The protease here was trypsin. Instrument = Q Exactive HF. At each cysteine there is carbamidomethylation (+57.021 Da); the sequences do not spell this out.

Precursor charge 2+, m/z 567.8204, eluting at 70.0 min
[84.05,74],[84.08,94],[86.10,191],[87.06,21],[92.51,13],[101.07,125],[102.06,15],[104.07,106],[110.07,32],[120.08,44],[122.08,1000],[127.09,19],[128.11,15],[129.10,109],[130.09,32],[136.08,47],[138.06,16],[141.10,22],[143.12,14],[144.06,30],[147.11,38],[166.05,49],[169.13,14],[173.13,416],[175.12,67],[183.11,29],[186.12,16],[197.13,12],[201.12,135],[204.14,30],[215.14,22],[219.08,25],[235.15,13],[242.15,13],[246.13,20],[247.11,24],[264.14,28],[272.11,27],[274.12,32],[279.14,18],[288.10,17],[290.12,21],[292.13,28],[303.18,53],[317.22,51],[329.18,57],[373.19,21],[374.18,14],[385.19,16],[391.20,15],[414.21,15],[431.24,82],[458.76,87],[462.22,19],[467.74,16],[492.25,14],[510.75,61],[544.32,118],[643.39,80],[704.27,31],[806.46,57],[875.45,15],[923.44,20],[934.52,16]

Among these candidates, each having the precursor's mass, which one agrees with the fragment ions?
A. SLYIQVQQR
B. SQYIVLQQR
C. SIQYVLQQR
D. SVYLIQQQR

C

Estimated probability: 99%
Peak identities:
- imm. Q-NH3, 84.05
- imm. L/I, 86.10
- imm. Q, 101.07
- imm. Y, 136.08
- a2, 173.13
- y1, 175.12
- b2-H2O, 183.11
- b2, 201.12
- y2, 303.18
- b3, 329.18
- int QYV, 391.20
- y3-NH3, 414.21
- y3, 431.24
- b4, 492.25
- y4, 544.32
- y5, 643.39
- y6, 806.46
- y7, 934.52